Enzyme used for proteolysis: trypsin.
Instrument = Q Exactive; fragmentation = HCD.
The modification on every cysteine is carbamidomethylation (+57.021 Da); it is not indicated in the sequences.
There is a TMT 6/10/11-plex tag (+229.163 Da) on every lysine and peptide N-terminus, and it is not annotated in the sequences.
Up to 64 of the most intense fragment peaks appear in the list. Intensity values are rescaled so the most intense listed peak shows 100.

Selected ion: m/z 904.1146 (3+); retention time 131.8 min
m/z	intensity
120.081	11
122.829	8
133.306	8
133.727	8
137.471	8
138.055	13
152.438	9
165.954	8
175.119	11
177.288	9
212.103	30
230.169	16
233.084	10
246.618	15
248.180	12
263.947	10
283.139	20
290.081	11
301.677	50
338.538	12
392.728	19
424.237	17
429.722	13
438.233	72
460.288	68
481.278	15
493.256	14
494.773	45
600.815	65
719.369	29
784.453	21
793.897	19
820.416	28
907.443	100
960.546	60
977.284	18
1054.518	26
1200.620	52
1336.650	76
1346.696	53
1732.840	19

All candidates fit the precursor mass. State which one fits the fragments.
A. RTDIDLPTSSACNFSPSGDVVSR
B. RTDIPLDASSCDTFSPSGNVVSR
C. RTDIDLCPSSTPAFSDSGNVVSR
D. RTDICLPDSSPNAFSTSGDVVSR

Result: D, RTDICLPDSSPNAFSTSGDVVSR. b and y ions matched: 4 for A, 3 for B, 6 for C and 12 for D.

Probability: 99%
Ion assignments: 175.119 = y1, 460.288 = y4, 719.369 = y7, 820.416 = y8, 907.443 = y9, 1054.518 = y10, 1336.650 = y13, 301.677 = b3 2+, 438.233 = b5 2+, 494.773 = b6 2+, 1200.620 = b8, 600.815 = b8 2+, 429.722 = b5-NH3 2+, 212.103 = int. PN, 283.139 = int. PNA, 120.081 = imm F, 230.169 = tag ion